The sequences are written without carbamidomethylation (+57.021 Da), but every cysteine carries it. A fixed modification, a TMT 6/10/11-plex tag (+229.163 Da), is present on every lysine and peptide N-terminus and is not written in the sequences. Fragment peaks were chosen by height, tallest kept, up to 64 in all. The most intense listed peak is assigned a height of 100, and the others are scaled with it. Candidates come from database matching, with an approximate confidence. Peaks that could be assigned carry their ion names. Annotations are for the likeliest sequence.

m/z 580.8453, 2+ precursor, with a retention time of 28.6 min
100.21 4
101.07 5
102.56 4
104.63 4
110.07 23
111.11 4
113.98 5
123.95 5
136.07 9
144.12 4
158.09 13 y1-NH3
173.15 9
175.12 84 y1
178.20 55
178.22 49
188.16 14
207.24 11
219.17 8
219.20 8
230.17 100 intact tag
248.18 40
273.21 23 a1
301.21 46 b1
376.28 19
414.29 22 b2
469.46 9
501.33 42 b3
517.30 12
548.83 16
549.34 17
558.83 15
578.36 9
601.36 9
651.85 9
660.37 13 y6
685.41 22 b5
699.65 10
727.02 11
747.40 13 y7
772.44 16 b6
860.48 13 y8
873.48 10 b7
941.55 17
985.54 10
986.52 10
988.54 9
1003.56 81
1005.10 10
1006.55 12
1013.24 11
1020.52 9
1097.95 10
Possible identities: {"ALSPSSTLR": "99%"}
Matched intensity: 42%
From protein: Protein-arginine deiminase type-2 (Padi2, Q08642)
Residues: 78-86
Organism: Mus musculus
Observed mass: 1159.676 Da
Residues whose order the peaks leave open: P4-S5

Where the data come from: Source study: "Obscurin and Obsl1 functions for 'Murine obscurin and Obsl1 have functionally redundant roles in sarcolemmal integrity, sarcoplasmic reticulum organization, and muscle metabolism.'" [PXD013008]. The sample material stems from Mus musculus. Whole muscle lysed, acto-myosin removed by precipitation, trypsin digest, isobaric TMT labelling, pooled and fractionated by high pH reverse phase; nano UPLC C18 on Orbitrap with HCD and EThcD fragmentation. Digestion of the proteins employed trypsin. MS/MS on LTQ Orbitrap Elite, fragmentation by HCD.